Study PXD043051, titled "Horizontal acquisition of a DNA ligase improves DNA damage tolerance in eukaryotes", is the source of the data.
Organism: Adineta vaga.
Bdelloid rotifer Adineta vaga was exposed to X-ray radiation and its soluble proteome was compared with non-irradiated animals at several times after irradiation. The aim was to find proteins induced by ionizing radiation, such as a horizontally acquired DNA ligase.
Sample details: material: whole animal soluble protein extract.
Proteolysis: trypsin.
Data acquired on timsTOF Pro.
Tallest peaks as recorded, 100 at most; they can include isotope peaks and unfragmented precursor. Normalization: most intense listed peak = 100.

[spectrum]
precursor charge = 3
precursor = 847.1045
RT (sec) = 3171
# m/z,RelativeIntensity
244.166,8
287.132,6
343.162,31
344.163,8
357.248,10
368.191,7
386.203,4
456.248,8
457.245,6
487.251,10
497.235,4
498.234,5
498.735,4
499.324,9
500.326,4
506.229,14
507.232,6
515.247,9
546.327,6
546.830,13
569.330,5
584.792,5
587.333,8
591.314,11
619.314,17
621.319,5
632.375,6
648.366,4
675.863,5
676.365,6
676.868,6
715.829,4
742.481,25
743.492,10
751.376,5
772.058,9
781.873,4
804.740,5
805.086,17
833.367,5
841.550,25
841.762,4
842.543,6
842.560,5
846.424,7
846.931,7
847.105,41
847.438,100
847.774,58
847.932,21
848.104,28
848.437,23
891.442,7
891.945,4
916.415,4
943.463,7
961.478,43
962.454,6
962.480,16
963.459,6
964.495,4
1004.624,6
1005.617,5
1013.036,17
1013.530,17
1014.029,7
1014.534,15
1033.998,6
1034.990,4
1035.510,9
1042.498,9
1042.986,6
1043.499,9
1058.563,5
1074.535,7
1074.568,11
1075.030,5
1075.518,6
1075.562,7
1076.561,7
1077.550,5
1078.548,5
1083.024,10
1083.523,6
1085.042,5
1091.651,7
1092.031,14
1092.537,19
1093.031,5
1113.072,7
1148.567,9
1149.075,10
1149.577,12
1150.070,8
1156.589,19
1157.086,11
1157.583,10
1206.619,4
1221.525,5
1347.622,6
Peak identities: y2 +PK (244.17); y3 +I (357.25); y6 +K[Carbamidomethyl]TV (742.48); y7 +V (841.55); y8 +Y (1004.62); y9 +S (1091.65); y9^2+ (546.33); y11^2+ +AT (632.38); y16^2+ (964.50); y17^2+ +P (1013.04); y18^2+ +E (1077.55); y19^2+ +A (1113.07); y20^2+ +S (1156.59); b5 (386.20); b6 +E (515.25); b13 (1347.62); b19^2+ (1042.50); b20^2+ +V (1092.03); b21^2+ +I (1148.57); b5-18 (368.19); b6-18 (497.24); b14-18^2+ (715.83); b19-17^2+ (1034.00); b20-18^2+ (1083.02); a6 (487.25); precursor^3+ (847.11); internal K[Carbamidomethyl]TVI (499.32); internal K[Carbamidomethyl]TVI isotope (500.33); y7 isotope (842.56); precursor^3+ isotope (847.44); precursor^3+ 2nd isotope (847.77); precursor^3+ 3rd isotope (848.10); y17^2+ isotope (1013.53); y17^2+ 2nd isotope (1014.03); y17^2+ 3rd isotope (1014.53); b20-18^2+ isotope (1083.52); b20^2+ isotope (1092.54); b20^2+ 2nd isotope (1093.03); b21^2+ isotope (1149.08); b21^2+ 2nd isotope (1149.58); b21^2+ 3rd isotope (1150.07); y20^2+ isotope (1157.09); y20^2+ 2nd isotope (1157.58)
Leading candidate: GAVSAEPYKEEDATSYVK[Carbamidomethyl]TVIPK
Chance of being right: 70%
Also possible: none close
Measured neutral mass: 2538.292 Da